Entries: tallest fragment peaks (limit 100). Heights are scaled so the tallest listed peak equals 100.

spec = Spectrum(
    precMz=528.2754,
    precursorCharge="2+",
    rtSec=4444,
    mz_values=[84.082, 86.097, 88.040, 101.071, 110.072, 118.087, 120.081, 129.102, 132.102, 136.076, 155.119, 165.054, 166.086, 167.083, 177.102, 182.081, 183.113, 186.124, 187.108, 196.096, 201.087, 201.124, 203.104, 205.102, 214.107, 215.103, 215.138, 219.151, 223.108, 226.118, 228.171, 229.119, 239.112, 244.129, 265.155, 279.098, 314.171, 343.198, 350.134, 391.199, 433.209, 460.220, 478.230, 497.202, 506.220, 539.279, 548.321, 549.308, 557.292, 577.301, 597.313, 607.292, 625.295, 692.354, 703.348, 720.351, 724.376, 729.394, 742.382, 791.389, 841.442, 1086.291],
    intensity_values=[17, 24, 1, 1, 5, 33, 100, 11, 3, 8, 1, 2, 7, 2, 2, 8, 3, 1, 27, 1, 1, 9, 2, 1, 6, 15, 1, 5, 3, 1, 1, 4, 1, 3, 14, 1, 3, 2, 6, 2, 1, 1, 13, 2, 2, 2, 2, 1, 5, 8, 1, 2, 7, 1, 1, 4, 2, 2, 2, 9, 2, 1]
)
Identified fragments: 118.087 (y(1)), 265.155 (y(2)), 742.382 (y(6)), 841.442 (y(7)), 215.103 (b(2)), 314.171 (b(3)), 557.292 (b(5)), 720.351 (b(6)), 791.389 (b(7)), 724.376 (y(6)-H2O), 539.279 (b(5)-H2O), 88.040 (a(1)), 187.108 (a(2)), 228.171 (int VK), 244.129 (int KD), 279.098 (int DY), 343.198 (int VKD), 350.134 (int DYA), 478.230 (int KDYA), 497.202 (int DYAF), 84.082 (K-NH3 immonium), 120.081 (F immonium), 136.076 (Y immonium)
Best hit: DVVKDYAFV (99%)
Modified residues: none
Theoretical neutral mass: 1054.5335 Da
Precursor mass error: +2.6 ppm
Backbone bonds with an ion: 6 of 8
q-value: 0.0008
Source protein: RNA-binding protein 14 (RBM14, Q96PK6)
Protein positions: 109-117
Species: Homo sapiens
Neutral mass: 1054.536 Da

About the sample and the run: Sample: Homo sapiens. Recorded for this sample: extract: MHC class I immunoprecipitated peptides. Undigested sample; no protease applied. The mass spectrometer used for acquisition was orbitrap.